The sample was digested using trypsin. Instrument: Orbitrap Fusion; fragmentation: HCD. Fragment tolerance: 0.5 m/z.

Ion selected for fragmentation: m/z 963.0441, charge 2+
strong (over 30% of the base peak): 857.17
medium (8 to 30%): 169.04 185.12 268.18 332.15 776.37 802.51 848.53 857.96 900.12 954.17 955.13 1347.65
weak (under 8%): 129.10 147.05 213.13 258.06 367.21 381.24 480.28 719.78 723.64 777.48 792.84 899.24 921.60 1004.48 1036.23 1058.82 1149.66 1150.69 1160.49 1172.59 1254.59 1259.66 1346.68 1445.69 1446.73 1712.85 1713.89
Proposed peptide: VLPAVVSVRVEGTASQGQK, probability 0.99
PTMs: none
Calculated mass: 1924.0742 Da
Error: -0.3 ppm
Share of listed intensity explained: 64%
Bond coverage: 10 of 18
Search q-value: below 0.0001
Observed mass: 1924.074 Da
Order not fixed by the main ion series: V1-L2, P3-A4, V10-E11, G12-Q16, G17-Q18
Marked peaks:
  147.05 y1
  332.15 y3
  776.37 y8
  1004.48 y10
  1160.49 y11
  1259.66 y12
  1346.68 y13
  1445.69 y14
  723.64 y14++
  1712.85 y17
  857.17 y17++
  213.13 b2
  381.24 b4
  480.28 b5
  921.60 b9
  1149.66 b11
  129.10 y1-H2O
  258.06 y2-NH3
  185.12 a2
  954.17 prec-H2O++
  777.48 y8 isotope
  1446.73 y14 isotope
  1713.89 y17 isotope